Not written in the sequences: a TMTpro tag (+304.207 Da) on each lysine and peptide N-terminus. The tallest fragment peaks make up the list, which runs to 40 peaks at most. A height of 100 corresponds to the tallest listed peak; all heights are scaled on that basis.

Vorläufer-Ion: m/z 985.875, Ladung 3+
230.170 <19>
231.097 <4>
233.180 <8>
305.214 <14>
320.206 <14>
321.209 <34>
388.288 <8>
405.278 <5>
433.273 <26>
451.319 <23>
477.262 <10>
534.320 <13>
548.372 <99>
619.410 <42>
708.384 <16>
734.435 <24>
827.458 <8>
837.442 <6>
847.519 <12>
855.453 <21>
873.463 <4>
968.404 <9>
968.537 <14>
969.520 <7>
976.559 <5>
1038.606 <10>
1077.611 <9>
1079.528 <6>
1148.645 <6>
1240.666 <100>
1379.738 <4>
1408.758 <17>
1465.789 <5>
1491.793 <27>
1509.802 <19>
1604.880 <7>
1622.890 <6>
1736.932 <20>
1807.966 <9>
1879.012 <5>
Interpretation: GDKESDPATINAATEIDAPK (high)
Modifications: only the fixed ones
Formula: C109[13C]21H214N26[15N]6O44
Matched intensity: 67%
Bond coverage: 15 of 19
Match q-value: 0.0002
From protein: Tenascin (Tnc, Q80YX1)
Position in protein: 970-989
Organism: Mus musculus
Order taken from the database: G1-D2, K3-E4, S5-D6, P7-A8
Identified fragments: {"231.097": "int. TE", "305.214": "intact tag", "451.319": "y1+", "477.262": "b2+", "548.372": "y2+", "619.410": "y3+", "734.435": "y4+", "847.519": "y5+", "976.559": "y6+", "1038.606": "b4+", "1077.611": "y7+", "1148.645": "y8+", "1240.666": "b6+", "1408.758": "b8+", "1491.793": "b9-H2O+", "1509.802": "b9+", "1604.880": "b10-H2O+", "1622.890": "b10+", "1736.932": "b11+", "1807.966": "b12+", "1879.012": "b13+"}

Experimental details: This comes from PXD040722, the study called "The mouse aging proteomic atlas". Species sampled: Mus musculus. Sample details: strain: C57BL/6J; genotype: wild type; mixed in run: ages 6, 15, 24 and 30 months. The proteins had been digested by trypsin. Spectra from Orbitrap Fusion Lumos.